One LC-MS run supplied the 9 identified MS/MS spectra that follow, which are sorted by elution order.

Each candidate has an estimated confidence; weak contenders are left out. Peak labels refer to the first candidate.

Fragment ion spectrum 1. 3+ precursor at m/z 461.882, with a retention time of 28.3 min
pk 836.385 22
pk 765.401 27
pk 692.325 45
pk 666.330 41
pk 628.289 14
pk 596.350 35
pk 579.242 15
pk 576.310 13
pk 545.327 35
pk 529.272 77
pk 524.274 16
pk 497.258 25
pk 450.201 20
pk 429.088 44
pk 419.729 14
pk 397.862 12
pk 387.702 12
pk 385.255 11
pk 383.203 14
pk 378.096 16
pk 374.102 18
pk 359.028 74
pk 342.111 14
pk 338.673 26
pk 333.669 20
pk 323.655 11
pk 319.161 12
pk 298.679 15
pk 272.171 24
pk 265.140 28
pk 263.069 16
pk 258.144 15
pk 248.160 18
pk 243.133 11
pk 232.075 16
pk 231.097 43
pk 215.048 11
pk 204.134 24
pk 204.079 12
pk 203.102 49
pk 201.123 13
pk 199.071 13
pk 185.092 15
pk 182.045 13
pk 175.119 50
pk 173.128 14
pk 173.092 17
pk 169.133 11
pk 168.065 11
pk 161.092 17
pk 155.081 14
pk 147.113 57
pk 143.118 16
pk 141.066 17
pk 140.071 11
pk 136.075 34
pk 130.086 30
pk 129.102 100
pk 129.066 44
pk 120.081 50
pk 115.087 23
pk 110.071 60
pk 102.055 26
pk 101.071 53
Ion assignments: y1 175.119; y4 529.272; y4++ 265.140; y5 666.330; y5++ 333.669; y6 765.401; y6++ 383.203; y8++ 497.258; y10++ 628.289; b2 129.066; a2 101.071; internal DM(ox)D 378.096; imm(E) 102.055; imm(H) 110.071
Rank 1: GADM(ox)DIVHPQER
Match probability: 0.99
Calculated mass: 1382.6249 Da; Protein match: Adhesion G protein-coupled receptor B3 (ADGRB3, O60242); Residues: 1291-1302

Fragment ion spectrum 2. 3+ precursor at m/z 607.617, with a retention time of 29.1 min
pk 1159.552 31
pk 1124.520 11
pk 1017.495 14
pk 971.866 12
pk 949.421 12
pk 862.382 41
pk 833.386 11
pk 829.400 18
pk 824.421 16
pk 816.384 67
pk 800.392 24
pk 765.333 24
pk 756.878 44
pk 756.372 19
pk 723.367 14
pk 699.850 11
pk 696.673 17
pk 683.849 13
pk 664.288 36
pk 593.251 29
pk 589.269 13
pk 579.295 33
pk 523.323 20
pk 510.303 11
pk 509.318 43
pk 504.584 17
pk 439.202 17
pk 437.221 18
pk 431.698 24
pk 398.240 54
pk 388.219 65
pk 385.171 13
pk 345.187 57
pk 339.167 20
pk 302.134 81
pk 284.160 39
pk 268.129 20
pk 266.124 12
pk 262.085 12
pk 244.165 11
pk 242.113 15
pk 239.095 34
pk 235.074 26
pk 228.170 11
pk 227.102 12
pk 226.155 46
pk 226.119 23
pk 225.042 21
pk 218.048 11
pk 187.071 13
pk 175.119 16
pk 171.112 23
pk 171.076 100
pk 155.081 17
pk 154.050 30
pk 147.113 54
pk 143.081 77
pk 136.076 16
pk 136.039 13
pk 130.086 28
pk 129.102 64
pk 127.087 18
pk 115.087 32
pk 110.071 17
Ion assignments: y1 175.119; y5 593.251; y6 664.288; y7 765.333; y8 862.382; y8++ 431.698; y9 949.421; y11 1159.552; b2 235.074; y13-H2O++ 683.849; b2-CH4SO 171.076
Rank 1: SM(ox)SDPKPLSPTADESSR
Match probability: 0.90
Calculated mass: 1819.8258 Da; Protein match: Protein piccolo (PCLO, Q9Y6V0); Residues: 3678-3694

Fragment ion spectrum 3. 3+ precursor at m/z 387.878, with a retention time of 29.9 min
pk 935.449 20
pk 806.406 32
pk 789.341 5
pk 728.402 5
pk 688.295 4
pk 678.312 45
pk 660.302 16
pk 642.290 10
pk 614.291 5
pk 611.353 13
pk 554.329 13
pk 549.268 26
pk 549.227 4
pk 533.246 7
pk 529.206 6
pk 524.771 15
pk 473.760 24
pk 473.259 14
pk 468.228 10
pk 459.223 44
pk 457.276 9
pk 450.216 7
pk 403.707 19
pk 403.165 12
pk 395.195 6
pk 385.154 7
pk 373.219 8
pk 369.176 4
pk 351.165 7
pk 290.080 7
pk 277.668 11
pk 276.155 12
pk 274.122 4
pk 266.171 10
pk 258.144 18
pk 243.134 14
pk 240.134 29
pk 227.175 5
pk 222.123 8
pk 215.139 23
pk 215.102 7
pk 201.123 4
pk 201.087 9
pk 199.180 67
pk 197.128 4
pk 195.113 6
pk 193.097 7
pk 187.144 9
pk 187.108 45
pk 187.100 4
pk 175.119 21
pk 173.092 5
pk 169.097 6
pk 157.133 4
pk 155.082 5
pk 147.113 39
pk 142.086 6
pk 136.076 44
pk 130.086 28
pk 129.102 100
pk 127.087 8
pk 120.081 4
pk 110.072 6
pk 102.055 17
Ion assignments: y1 147.113; y2 276.155; y4 549.268; y5 678.312; y6 806.406; y6++ 403.707; y7 935.449; y7++ 468.228; y8++ 524.771; b2 227.175; y1-H2O 129.102; y1-NH3 130.086; y2-H2O 258.144; y5-H2O 660.302; y6-NH3++ 395.195; y7-H2O++ 459.223; a2 199.180; internal IE-CO 215.139; internal IE 243.134; internal C(cam)L 274.122; internal EC(cam) 290.080; internal EC(cam)L-H2O 385.154; internal EC(cam)L 403.165; imm(E) 102.055
Rank 1: LIEKEC(cam)LEK
Match probability: 0.99
Calculated mass: 1160.6111 Da; Protein match: SURP and G-patch domain-containing protein 2 (SUGP2, Q8IX01); Residues: 178-186

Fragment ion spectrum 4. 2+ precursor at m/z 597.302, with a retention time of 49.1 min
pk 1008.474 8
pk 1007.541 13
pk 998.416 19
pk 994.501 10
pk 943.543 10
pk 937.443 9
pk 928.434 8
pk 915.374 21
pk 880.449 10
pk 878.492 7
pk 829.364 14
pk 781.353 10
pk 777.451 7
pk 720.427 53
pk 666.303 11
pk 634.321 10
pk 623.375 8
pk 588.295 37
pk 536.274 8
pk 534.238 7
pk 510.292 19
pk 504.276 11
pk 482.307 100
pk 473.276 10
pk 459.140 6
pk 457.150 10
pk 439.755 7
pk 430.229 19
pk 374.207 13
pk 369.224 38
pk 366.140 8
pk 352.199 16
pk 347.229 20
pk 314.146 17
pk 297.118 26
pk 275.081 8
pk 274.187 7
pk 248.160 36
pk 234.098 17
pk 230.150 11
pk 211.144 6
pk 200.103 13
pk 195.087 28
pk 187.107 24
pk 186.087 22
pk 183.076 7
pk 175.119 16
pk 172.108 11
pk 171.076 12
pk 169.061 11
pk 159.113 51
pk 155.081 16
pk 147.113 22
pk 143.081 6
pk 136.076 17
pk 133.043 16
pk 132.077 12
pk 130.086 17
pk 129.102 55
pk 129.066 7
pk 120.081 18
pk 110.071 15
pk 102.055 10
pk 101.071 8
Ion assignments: y1 147.113; y2 248.160; y3 347.229; y4 510.292; y5 623.375; y6 720.427; y8 994.501; b2 200.103; b3 314.146; y1-H2O 129.102; y1-NH3 130.086; y2-H2O 230.150; b2-NH3 183.076; b3-NH3 297.118; b4-NH3 457.150; b6-H2O 666.303; b7-H2O 829.364; b8-H2O 928.434; a1 101.071; a2 172.108; prec-H2O++ 588.295; internal PLY 374.207; internal PLYV 473.276; internal C(cam)PLY 534.238; imm(C(cam)) 133.043; imm(Y) 136.076
Rank 1: QANC(cam)PLYVTK
Match probability: 0.99
Calculated mass: 1192.5910 Da; Protein match: Dihydropyrimidinase-related protein 4 (DPYSL4, O14531); Residues: 245-254

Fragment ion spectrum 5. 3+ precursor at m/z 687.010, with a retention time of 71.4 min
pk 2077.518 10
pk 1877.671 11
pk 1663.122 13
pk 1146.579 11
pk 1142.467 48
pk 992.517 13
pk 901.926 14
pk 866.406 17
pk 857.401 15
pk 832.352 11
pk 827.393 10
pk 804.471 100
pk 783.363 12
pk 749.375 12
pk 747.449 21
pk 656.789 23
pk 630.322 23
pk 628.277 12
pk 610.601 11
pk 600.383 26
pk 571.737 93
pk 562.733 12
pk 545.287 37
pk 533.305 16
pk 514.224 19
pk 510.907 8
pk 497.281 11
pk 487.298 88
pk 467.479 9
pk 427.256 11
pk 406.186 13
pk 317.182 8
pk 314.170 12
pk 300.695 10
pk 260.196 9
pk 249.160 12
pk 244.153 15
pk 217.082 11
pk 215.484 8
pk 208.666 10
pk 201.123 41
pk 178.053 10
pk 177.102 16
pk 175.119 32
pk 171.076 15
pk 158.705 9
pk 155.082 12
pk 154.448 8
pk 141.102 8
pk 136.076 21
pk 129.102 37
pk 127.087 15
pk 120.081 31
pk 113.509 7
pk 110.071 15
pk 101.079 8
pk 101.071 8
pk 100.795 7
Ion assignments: y1 175.119; y4 487.298; y4++ 244.153; y5 600.383; y5++ 300.695; y6 747.449; y7 804.471; b7++ 406.186; b9++ 514.224; b10 1142.467; b10++ 571.737; b11++ 628.277; b12++ 656.789; b2-NH3++ 120.081; b10-H2O++ 562.733; internal SE 217.082; imm(H) 110.071
Rank 1: RVHSDSETDDIGFIPSKR
Match probability: 0.90
Calculated mass: 2058.0130 Da; Protein match: Disks large homolog 4 (DLG4, P78352); Residues: 475-492

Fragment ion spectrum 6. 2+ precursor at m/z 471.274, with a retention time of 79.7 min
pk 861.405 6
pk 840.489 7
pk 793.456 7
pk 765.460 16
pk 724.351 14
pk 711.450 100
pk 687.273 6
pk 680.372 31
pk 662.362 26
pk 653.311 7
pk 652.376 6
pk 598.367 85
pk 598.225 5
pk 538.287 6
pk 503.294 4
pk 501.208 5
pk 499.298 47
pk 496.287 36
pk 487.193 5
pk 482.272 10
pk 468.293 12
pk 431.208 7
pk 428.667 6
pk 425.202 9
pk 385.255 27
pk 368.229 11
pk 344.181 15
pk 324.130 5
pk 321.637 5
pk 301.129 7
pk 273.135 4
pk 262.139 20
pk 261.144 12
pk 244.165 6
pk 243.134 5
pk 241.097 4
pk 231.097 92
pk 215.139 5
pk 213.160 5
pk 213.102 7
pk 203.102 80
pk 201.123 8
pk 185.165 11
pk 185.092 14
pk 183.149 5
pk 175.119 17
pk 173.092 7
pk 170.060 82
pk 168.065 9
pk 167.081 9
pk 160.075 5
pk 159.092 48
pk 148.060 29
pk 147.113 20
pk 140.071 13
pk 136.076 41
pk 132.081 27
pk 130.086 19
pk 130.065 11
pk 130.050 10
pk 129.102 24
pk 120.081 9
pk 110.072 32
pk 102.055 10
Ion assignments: y1 175.119; y3 385.255; y4 499.298; y5 598.367; y6 711.450; y7 840.489; b2 231.097; b3 344.181; y3-NH3 368.229; y4-NH3 482.272; a2 203.102; imm(E) 102.055
Rank 1: TEIVNPLR
Match probability: 0.99
Calculated mass: 940.5342 Da; Protein match: Ubiquitin carboxyl-terminal hydrolase CYLD (CYLD, Q9NQC7); Residues: 642-649
Further peaks fit a co-eluting peptide: WAEYHADIYDK/3 at m/z 470.88, with y1 147.113; y2 262.139; y3 425.202; y4 538.287; y5 653.311; y6 724.351; y7 861.405

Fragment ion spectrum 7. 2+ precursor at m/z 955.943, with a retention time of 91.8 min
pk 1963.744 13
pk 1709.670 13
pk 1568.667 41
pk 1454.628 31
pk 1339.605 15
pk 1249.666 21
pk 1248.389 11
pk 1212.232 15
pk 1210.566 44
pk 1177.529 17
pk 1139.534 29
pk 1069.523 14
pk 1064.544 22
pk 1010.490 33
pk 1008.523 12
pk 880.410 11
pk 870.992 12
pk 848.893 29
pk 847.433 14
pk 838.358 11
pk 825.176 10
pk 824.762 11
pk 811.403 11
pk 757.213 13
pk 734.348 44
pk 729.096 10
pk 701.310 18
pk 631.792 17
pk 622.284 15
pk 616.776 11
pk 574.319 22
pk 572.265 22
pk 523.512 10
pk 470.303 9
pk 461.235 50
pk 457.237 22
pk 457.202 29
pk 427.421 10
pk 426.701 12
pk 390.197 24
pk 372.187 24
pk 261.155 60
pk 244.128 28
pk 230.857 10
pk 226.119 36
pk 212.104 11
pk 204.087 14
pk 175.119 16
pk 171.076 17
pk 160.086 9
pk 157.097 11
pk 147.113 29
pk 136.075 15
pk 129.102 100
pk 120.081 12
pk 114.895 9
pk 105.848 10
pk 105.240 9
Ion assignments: y1 147.113; y2 261.155; y3 390.197; y4 461.235; y5 574.319; y6 734.348; y7 847.433; y8 1010.490; y9 1139.534; y10 1210.566; y11 1339.605; y12 1454.628; y13 1568.667; y14++ 848.893; b4 457.237; b5 572.265; b6 701.310; b10 1177.529; y1-H2O 129.102; y2-NH3 244.128; y3-H2O 372.187; imm(Y) 136.075
Rank 1: VDKNDEAEYIC(cam)IAENK
Match probability: 0.99
Calculated mass: 1909.8728 Da; Protein match: Neural cell adhesion molecule 1 (NCAM1, P13591); Residues: 277-292

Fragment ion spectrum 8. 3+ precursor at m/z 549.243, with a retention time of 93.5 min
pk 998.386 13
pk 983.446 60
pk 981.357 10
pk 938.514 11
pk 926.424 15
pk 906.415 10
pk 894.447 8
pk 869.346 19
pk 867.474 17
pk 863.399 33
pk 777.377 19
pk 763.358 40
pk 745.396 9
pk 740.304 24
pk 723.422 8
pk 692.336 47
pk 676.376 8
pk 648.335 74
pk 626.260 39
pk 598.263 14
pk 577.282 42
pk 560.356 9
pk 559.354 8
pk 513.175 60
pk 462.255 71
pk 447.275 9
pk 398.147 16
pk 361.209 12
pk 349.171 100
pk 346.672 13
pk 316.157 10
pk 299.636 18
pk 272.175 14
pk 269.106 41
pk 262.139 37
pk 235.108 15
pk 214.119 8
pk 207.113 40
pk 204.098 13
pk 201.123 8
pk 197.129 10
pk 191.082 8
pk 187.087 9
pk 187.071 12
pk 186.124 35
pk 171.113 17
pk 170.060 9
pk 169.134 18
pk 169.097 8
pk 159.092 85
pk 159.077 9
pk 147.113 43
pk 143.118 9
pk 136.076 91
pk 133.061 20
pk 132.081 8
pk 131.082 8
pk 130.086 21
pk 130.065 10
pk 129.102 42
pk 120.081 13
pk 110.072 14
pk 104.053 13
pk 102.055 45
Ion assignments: y1 147.113; y2 262.139; y3 349.171; y4 462.255; y5 648.335; y6 777.377; y7 906.415; b2 269.106; b3 398.147; b4 513.175; b5 626.260; b6 740.304; b7 869.346; b8 998.386; y1-H2O 129.102; y1-NH3 130.086; y5-NH3++ 316.157; b8-NH3 981.357; a5 598.263; internal IS 201.123; imm(E) 102.055; imm(M) 104.053; imm(H) 110.072; imm(W) 159.092
Rank 1: MHEDINEEWISDK
Match probability: 0.99
Calculated mass: 1644.7090 Da; Protein match: NADH-ubiquinone oxidoreductase 75 kDa subunit, mitochondrial (NDUFS1, P28331); Residues: 277-289

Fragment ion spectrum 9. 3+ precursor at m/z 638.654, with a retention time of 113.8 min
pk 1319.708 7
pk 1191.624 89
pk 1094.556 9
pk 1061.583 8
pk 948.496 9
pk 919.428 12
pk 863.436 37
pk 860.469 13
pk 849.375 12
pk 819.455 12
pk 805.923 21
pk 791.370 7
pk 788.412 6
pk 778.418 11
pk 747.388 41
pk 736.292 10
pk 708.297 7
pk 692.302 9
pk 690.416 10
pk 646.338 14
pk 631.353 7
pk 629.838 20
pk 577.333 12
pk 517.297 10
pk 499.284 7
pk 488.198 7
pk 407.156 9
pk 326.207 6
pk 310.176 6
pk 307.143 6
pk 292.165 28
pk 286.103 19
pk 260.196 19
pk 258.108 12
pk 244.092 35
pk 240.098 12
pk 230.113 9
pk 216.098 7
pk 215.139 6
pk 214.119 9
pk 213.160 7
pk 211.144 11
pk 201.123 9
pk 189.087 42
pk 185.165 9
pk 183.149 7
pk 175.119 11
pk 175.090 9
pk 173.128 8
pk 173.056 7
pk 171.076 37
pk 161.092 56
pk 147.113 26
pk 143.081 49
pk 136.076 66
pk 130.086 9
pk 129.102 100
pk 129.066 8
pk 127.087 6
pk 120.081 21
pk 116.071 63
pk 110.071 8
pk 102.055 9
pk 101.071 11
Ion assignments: y1 147.113; y2 260.196; y4 517.297; y5 646.338; y6 747.388; y7 860.469; y10 1191.624; y11 1319.708; y14++ 805.923; y15++ 863.436; b2 189.087; y1-H2O 129.102; y1-NH3 130.086; y4-H2O 499.284; b2-H2O 171.076; b3-H2O 286.103; a2 161.092; internal GA 129.066; internal DG 173.056; internal LT 215.139; internal EQ-CO 230.113; internal EQ-H2O 240.098; internal DGA 244.092; internal EQ 258.108; internal YK 292.165; internal DGAY 407.156; internal TEQE 488.198; imm(Q) 101.071; imm(E) 102.055; imm(F) 120.081; imm(Y) 136.076
Rank 1: STDGAYKPSFLTEQELK
Match probability: 0.99
Calculated mass: 1912.9418 Da; Protein match: Aryl hydrocarbon receptor nuclear translocator 2 (ARNT2, Q9HBZ2); Residues: 123-139

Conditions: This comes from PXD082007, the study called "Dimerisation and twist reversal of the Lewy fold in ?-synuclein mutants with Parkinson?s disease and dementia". Taxon: Homo sapiens. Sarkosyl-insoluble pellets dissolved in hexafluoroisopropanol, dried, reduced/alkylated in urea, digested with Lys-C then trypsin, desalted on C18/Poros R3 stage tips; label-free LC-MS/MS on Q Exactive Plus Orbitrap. The sample: material: brain; extract: sarkosyl-insoluble fraction; clinical group: Parkinson's disease; method: label-free LC-MS/MS, Q Exactive Plus. Enzyme used for proteolysis: trypsin. Fragment ions were generated by HCD.